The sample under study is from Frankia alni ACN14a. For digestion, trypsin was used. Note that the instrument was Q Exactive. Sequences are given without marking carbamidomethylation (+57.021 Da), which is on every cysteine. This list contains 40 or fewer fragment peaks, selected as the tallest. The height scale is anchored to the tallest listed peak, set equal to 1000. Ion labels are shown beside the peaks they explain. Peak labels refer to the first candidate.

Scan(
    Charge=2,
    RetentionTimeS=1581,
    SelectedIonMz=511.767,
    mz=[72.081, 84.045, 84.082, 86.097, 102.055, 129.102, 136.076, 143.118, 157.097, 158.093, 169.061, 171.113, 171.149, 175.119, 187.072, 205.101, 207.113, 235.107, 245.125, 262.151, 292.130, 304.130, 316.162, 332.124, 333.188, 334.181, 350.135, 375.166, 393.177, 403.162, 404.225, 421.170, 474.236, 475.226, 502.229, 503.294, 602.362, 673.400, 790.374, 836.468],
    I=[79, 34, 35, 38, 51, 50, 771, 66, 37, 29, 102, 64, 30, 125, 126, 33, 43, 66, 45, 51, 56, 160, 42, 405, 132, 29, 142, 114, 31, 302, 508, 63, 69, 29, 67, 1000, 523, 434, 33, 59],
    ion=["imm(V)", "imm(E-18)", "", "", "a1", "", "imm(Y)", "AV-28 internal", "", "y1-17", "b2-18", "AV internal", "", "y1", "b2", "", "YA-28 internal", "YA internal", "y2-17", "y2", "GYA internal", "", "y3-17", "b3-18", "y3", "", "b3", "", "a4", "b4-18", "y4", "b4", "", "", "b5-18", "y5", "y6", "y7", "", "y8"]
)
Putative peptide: EGYAVVAASR
Est. probability: 99%
Lower-ranked matches: none found
Chemical formula: C44H71N13O15 | Explained intensity: 89% | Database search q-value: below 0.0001 | Residues whose order the peaks leave open: E1-G2